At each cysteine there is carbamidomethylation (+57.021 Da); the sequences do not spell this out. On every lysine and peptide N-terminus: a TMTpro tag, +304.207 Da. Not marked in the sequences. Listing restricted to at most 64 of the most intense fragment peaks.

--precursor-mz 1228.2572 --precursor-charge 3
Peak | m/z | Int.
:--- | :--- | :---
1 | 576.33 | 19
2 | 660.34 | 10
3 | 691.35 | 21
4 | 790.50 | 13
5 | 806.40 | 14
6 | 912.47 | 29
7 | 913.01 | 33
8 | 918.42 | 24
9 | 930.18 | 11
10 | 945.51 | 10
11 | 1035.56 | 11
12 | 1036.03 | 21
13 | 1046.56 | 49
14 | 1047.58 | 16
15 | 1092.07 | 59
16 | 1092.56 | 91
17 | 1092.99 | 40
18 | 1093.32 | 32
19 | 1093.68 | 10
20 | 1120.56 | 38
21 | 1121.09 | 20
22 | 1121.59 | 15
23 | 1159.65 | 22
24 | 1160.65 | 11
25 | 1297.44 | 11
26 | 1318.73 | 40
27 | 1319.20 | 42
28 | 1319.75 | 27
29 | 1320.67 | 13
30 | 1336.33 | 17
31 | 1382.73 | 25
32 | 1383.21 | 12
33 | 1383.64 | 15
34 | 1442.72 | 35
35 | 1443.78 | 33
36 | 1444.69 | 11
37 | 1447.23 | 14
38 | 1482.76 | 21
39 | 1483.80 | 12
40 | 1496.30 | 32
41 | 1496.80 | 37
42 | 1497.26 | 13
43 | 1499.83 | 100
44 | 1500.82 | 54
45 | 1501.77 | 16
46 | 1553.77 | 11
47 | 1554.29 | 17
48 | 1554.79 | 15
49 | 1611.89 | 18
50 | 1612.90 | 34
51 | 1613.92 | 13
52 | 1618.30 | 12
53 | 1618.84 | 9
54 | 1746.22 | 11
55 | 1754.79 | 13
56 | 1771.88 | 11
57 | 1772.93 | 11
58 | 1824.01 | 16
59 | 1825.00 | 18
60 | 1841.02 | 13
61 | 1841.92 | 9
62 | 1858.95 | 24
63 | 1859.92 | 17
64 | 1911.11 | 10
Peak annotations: y4 at 576.33; y5 at 691.35; y6 at 790.50; y7 at 918.42; y15++ at 913.01; b5 at 945.51; b6 at 1046.56; b8++ at 660.34; b10 at 1611.89; b10++ at 806.40; b11 at 1771.88; b12 at 1858.95; b12++ at 930.18; b14++ at 1035.56; b15++ at 1092.07; b16++ at 1120.56; b19++ at 1318.73; b20++ at 1383.21; b21++ at 1447.23; b22++ at 1496.80; b23++ at 1554.29; b24++ at 1618.30; b9 or y12-H2O at 1482.76; b26++ or b11-NH3 at 1754.79; b11 M+1 at 1772.93; b12 M+1 at 1859.92
Proposed sequence: HFIQDTCLYECSPNLGPWIQ(deam)QVDQSWR (confidence 0.85); else HFIQDTCLYECSPNLGPWIQQ(deam)VDQSWR (confidence 0.10)
Modifications: deamidation on Q20; Monoisotopic mass: 3681.7305 Da; Cleavages seen: 15 of 26; Protein match: Folate receptor alpha (FOLR1, F7BP60); Protein's organism: Macaca mulatta; Measured neutral mass: 3681.750 Da; Residues whose order the peaks leave open: H1-D5, C7-L8, Y9-E10, P13-N14, P17-I19, S25-R27

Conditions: The specimen is from Macaca mulatta. Conditions of this sample: run type: fraction series; material: seminal fluid; mixed conditions: pre-THC, moderate THC, heavy THC and post-discontinuation samples plus pooled reference. Digest: trypsin. Instrument: Orbitrap Fusion. Fragments were measured at unit resolution, so match them within 0.5 m/z.